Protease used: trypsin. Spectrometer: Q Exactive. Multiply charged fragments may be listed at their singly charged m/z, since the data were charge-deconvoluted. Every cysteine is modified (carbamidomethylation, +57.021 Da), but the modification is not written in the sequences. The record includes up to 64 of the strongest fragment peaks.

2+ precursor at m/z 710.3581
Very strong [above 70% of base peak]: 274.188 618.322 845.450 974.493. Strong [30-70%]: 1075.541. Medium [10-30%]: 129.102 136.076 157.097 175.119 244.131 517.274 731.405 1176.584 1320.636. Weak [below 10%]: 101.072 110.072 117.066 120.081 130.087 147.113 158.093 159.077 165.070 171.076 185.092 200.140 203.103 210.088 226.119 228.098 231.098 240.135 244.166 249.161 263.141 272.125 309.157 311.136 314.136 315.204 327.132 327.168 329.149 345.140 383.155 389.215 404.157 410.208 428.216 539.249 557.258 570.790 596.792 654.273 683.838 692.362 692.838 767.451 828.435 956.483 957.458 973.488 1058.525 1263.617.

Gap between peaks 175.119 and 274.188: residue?
The interval measures 99.069 and matches valine (V), residue mass 99.068.

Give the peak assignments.
mz,ion
101.07,imm(Q)
129.10,a2
157.10,b2
158.09,y1-NH3
175.12,y1
185.09,int(TT-H2O)
203.10,int(TT)
226.12,b3-H2O
231.10,int(TE)
244.13,b3
274.19,y2
327.13,int(TEN-H2O)
327.17,b4-H2O
345.14,int(TEN)
389.22,y3
428.22,b5-H2O
517.27,y4
557.26,b6-H2O
618.32,y5
731.41,y6
845.45,y7
956.48,y8-H2O
957.46,y8-NH3
974.49,y8
1075.54,y9
1176.58,y10
1263.62,y11
1320.64,y12

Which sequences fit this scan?
1. VGSTTENITQDVR | 99%

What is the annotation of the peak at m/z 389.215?
The ion y3 gives the peak at m/z 389.215; it corresponds to the last 3 residues (DVR), charge 1+.

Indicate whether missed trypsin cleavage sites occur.
None present.